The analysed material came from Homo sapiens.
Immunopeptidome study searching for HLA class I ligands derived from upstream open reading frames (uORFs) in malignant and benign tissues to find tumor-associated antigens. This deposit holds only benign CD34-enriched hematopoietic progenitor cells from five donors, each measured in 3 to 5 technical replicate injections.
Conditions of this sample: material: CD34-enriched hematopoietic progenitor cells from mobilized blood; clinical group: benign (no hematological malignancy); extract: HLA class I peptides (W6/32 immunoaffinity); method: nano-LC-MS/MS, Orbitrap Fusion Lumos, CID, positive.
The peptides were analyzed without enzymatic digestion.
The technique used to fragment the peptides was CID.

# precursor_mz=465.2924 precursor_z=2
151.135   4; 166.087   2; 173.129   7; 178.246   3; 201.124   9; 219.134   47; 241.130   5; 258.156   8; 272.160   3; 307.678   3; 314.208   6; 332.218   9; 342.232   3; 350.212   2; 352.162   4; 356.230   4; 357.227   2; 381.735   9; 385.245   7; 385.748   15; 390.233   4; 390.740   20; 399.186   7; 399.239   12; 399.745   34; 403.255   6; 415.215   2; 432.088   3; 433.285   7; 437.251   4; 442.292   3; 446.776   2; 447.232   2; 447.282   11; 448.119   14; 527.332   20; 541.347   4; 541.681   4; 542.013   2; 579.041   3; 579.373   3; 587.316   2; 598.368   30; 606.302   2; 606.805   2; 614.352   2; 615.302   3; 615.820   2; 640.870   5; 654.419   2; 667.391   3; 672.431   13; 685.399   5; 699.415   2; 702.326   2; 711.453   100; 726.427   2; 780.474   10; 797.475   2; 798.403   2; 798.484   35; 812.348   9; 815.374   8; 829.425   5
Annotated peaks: 219.134 -> y2, 332.218 -> y3, 403.255 -> y4, 672.431 -> y7, 258.156 -> b2, 357.227 -> b3, 527.332 -> b5, 598.368 -> b6, 711.453 -> b7, 356.230 -> b7^2+, 798.484 -> b8, 399.745 -> b8^2+, 201.124 -> y2-H2O, 314.208 -> y3-H2O, 385.245 -> y4-H2O, 654.419 -> y7-H2O, 241.130 -> b2-NH3, 780.474 -> b8-H2O, 390.740 -> b8-H2O^2+, 272.160 -> internal-ALS
Shortlist:
  TRVGLALSL, probability 0.99
Monoisotopic mass: 928.5706 Da
Mass error: -0.3 ppm
Matched intensity: 65%
Backbone bonds with an ion: 6 of 8
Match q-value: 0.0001
Protein match: Adhesion G protein-coupled receptor E5 (ADGRE5, P48960)
Location: 551-559
Precursor neutral mass: 928.570 Da
Order not shown by the fragments: T1-R2, G4-L5